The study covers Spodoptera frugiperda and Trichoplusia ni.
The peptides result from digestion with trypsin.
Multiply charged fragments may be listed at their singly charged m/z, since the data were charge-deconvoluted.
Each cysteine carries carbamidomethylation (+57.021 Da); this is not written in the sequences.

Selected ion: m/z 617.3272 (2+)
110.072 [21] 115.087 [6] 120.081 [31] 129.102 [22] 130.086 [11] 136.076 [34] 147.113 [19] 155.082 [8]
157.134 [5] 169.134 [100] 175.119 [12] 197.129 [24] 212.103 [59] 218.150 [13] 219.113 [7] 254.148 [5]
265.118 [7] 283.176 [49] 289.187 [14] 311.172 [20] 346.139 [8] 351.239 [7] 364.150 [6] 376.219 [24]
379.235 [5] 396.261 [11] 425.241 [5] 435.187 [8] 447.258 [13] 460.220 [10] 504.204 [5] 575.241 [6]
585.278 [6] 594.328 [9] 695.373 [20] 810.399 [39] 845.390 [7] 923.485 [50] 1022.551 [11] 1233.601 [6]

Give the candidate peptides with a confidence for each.
GGPVLDTFASAAK
Reliability: 99%

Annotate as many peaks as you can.
imm F 120.081; y1-H2O 129.102; y1-NH3 130.086; y1 147.113; internal-GP 155.082; internal-PV-CO 169.134; internal-PV 197.129; b3 212.103; y2 218.150; internal-FA 219.113; internal-GPV 254.148; a4 283.176; y3 289.187; b4 311.172; internal-DTF-H2O 346.139; internal-DTF 364.150; y4 376.219; internal-PVLD 425.241; internal-DTFA 435.187; y5 447.258; y6 594.328; y7 695.373; y8 810.399; y9 923.485; y10 1022.551